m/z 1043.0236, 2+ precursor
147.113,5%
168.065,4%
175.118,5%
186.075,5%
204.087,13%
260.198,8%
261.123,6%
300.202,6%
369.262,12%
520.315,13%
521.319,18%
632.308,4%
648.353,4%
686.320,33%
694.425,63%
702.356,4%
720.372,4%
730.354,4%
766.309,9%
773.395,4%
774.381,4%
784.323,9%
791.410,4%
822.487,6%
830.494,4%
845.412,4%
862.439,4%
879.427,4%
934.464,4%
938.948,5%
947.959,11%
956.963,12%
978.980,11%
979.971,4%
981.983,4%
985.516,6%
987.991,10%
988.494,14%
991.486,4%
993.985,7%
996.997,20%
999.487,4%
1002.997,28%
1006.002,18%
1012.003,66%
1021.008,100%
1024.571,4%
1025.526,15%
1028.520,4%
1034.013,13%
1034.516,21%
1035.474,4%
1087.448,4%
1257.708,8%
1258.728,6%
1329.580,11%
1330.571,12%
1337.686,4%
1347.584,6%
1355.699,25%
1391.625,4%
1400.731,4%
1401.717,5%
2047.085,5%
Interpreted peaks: no assignments
Proposed peptides: unknown
Precursor neutral mass: 2084.033 Da

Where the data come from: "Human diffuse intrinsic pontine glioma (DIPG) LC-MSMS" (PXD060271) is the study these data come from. The sample analysed here came from Homo sapiens. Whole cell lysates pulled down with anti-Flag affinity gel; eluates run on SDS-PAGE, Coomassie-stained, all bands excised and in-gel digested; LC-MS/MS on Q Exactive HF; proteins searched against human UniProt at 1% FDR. Enzyme used for proteolysis: trypsin. MS2 spectra: HCD, acquired on Q Exactive HF.